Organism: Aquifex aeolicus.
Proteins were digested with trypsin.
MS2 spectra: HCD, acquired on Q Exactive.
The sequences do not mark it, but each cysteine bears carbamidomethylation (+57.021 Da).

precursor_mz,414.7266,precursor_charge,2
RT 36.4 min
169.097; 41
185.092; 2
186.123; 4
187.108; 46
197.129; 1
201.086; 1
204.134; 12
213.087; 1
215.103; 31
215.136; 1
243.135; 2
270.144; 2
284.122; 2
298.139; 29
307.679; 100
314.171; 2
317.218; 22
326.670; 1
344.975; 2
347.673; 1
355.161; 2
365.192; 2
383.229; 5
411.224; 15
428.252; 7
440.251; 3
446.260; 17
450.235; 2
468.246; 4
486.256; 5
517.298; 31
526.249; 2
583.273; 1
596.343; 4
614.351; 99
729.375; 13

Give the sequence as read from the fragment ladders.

The 2+ precursor ion, m/z 414.7266, has neutral mass 827.439 Da.

From the C-terminus, the y series, with water plus one proton (19.018) as its origin:
y2 204.134: +185.116 = maybe G + K; order not shown
y3 317.218: +113.084 = L/I
y4 446.260: +129.042 = E
y5 517.298: +71.038 = A
y6 614.351: +97.053 = P
y7 729.375: +115.024 = D
Delta (MH+ - last y): 99.07 = V

The steps fix VDPAEL(185.116 Da), where a mass stands for residues that they leave open. L is written for L/I.

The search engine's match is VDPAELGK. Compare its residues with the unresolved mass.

185.116: GK, 185.116 by calculation
Total: 827.439 Da calculated, 827.439 Da from the precursor.

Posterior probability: 99%
Fragment ions: 307.679 is y6²⁺, 614.351 is y6, 187.108 is a2, 169.097 is int. PA, 215.103 is b2, 517.298 is y5, 298.139 is int. PAE, 317.218 is y3, 446.260 is y4, 411.224 is int. PAEL, 729.375 is y7, 204.134 is y2, 428.252 is y4-H2O, 468.246 is int. PAELG, 596.343 is y6-H2O, 186.123 is y2-H2O, 185.092 is int. DP-CO, 365.192 is y7²⁺, 284.122 is int. DPA, 314.171 is int. AEL, 243.135 is int. EL, 213.087 is int. DP, 201.086 is int. AE